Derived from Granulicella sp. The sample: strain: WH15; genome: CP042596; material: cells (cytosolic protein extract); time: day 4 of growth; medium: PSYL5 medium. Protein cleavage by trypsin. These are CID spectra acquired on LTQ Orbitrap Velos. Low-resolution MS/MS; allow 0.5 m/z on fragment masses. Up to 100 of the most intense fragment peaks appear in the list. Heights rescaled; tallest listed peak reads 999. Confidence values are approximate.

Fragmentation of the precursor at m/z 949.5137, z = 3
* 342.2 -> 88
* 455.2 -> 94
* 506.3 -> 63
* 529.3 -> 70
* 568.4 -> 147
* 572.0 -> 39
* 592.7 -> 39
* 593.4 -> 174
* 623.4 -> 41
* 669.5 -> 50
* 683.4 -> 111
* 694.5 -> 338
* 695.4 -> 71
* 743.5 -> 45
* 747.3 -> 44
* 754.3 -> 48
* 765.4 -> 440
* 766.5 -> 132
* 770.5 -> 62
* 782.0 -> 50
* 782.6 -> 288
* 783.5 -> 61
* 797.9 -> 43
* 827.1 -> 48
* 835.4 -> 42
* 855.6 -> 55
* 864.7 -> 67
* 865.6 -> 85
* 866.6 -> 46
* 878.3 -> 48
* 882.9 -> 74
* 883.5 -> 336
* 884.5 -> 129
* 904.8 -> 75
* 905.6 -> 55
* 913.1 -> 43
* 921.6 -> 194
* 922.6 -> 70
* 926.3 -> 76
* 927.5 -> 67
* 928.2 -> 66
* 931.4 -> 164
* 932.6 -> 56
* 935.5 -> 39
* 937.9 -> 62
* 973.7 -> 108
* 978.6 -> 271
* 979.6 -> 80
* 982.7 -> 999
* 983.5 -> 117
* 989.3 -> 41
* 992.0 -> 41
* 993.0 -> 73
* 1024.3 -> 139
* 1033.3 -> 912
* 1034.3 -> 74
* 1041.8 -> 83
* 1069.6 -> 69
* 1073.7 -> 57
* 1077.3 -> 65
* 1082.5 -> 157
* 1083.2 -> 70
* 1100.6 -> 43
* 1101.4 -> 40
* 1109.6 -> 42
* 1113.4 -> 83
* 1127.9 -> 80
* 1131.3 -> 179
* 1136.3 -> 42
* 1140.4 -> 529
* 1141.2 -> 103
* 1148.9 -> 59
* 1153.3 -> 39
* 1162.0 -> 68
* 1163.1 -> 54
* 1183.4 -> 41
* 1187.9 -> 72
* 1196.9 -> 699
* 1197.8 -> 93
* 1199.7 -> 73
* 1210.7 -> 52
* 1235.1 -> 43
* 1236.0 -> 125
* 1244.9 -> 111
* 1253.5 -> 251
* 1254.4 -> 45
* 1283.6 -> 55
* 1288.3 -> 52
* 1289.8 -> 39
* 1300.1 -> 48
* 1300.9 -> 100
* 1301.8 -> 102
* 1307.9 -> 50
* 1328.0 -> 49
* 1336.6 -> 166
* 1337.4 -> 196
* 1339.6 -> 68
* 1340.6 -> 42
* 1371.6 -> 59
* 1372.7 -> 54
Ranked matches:
- DLLLLDVTPLTLSIETMGGVATGM(ox)ITR (confidence 99%)
PTMs: oxidation on M24
Molecular formula: C124H216N30O41S2
Mass error: +0.4 ppm
Bond coverage: 18 of 26
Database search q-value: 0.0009
Protein match: Chaperone protein DnaK (dnaK, A0A4Q0T1G3)
Neutral mass: 2845.519 Da
Order taken from the database: D1-L3, P9-T11, S13-I14, G23-T26
Assignments:
ion	m/z
y5	593.4
y6	694.5
y7	765.4
y8	864.7
y9	921.6
y10	978.6
y11	1109.6
y12	1210.7
y13	1339.6
y15²⁺	770.5
y16²⁺	827.1
y19²⁺	982.7
y20²⁺	1033.3
y21²⁺	1082.5
y22²⁺	1140.4
y23²⁺	1196.9
y24²⁺	1253.5
b3	342.2
b4	455.2
b5	568.4
b6	683.4
b7	782.6
b8	883.5
b12	1307.9
b20²⁺	1041.8
b22²⁺	1127.9
b26²⁺	1336.6
y19-H2O²⁺	973.7
y20-H2O²⁺	1024.3
y22-H2O²⁺	1131.3
y25-H2O²⁺	1300.9
b8-H2O	865.6
y6 13C	695.4
y7 13C	766.5
b7 13C	783.5
b8-H2O 13C	866.6
b8 13C	884.5
y9 13C	922.6
y10 13C	979.6
y13 13C	1340.6